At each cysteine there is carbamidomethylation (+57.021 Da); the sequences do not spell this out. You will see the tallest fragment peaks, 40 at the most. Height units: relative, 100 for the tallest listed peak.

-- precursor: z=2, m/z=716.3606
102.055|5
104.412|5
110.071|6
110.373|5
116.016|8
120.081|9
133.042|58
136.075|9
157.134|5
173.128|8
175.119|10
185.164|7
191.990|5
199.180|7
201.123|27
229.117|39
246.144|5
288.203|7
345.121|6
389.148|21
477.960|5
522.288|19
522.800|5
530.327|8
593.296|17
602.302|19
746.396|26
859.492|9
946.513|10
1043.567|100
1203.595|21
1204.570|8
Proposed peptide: VECPSLSEEILR
Est. probability: 0.99
Could also be: none close
Modified residues: only the fixed ones
Molecular formula: C60H102N16O22S
Precursor mass error: -0.6 ppm
Neutral mass: 1430.707 Da
Order not fixed by the main ion series: V1-E2, S7-E8, E9-I10
Peak identities:
102.055	immonium E
133.042	immonium C(cam)
175.119	y1+
201.123	a2+
229.117	b2+
288.203	y2+
345.121	internal-CPS
389.148	b3+
522.288	y9++
530.327	y4+
593.296	y10-H2O++
602.302	y10++
746.396	y6+
859.492	y7+
946.513	y8+
1043.567	y9+
1203.595	y10+

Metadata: Sample from Homo sapiens. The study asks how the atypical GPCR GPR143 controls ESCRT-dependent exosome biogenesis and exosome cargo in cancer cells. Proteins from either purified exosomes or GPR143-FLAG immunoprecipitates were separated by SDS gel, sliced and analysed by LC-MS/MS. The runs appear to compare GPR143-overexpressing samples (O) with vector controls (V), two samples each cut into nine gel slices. Tandem mass spectra were obtained on Q Exactive.